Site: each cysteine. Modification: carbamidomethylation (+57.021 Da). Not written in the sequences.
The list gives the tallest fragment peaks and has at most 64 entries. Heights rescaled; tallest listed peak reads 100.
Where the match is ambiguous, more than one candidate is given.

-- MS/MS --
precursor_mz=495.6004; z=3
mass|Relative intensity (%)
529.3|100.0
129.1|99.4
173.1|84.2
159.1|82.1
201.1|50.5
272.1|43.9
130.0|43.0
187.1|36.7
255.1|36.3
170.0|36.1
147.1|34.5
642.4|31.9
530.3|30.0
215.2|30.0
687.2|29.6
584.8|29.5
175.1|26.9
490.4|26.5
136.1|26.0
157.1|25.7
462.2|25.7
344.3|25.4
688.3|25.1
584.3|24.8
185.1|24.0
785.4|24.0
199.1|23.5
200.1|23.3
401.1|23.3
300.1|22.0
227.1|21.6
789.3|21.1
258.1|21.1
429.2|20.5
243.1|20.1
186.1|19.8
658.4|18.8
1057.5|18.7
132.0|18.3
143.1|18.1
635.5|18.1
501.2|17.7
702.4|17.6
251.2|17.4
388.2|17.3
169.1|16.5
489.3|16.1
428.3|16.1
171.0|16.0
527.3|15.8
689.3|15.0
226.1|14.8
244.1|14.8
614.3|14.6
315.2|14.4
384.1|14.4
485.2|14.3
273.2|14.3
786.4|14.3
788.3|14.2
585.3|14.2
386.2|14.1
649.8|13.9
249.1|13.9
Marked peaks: 147.1 [y1]; 529.3 [y4]; 642.4 [y5]; 785.4 [y6]; 501.2 [y8++]; 1057.5 [y9]; 649.8 [y11++]; 300.1 [b2]; 428.3 [b3]; 485.2 [b4]; 527.3 [b9++]; 129.1 [y1-H2O]; 258.1 [y2-H2O]; 272.1 [a2]; 159.1 [immonium W]; 530.3 [y4 isotope]; 786.4 [y6 isotope]
Best match: WLQGSQE(me)LPREK
Match confidence: likely
Lower-ranked matches: WLQGSQELPR(me)EK - unlikely; WLQGSQELPRE(me)K - unlikely
Same sequence; the site is what is uncertain.
Observed mass: 1483.779 Da

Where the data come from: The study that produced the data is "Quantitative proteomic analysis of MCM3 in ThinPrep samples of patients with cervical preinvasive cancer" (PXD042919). Sample species: Homo sapiens. The sample: material: cervical cytology cells (ThinPrep liquid-based sample); method: Orbitrap Fusion, DDA. Protein digestion was performed with trypsin. Expect fragment mass errors of up to 0.5 m/z.